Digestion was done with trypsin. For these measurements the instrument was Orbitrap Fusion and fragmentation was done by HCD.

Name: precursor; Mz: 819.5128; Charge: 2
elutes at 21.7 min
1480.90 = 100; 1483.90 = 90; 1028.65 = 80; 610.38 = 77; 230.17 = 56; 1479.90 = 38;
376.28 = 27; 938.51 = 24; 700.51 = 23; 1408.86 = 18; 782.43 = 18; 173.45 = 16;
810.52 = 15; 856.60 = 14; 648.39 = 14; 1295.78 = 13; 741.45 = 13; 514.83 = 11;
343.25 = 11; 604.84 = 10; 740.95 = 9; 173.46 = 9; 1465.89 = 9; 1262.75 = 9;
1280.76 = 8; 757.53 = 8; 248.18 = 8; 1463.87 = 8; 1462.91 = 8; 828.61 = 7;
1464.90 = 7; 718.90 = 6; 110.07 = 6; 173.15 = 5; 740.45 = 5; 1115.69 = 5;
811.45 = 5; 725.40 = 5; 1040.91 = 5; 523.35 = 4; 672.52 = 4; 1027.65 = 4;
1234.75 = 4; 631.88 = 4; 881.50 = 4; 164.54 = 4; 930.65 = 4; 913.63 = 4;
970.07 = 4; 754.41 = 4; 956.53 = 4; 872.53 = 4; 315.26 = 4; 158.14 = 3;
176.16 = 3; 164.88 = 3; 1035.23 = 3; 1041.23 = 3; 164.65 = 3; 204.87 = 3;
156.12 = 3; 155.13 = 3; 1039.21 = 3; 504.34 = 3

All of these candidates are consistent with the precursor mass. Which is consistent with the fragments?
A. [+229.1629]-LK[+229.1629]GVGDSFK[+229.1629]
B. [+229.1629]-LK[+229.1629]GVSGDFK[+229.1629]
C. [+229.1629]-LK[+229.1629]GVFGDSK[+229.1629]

A, namely [+229.1629]-LK[+229.1629]GVGDSFK[+229.1629].

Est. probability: 99%
Marked peaks: {"y1 +K[+229.1629]": 376.28, "y2 +F": 523.35, "y3 +S": 610.38, "y4 +D": 725.40, "y5 +G": 782.43, "y6 +V": 881.50, "y7 +G": 938.51, "y8 +K[+229.1629]": 1295.78, "y8^2+": 648.39, "b1 +[+229.1629]-L": 343.25, "b2 +K[+229.1629]": 700.51, "b3 +G": 757.53, "b4 +V": 856.60, "b5 +G": 913.63, "b6 +D": 1028.65, "b6^2+": 514.83, "b7 +S": 1115.69, "b8 +F": 1262.75, "b8^2+": 631.88, "a1": 315.26, "a2": 672.52, "a4": 828.61, "a8": 1234.75, "parent-18^2+": 810.52, "cleaved tag": 230.17}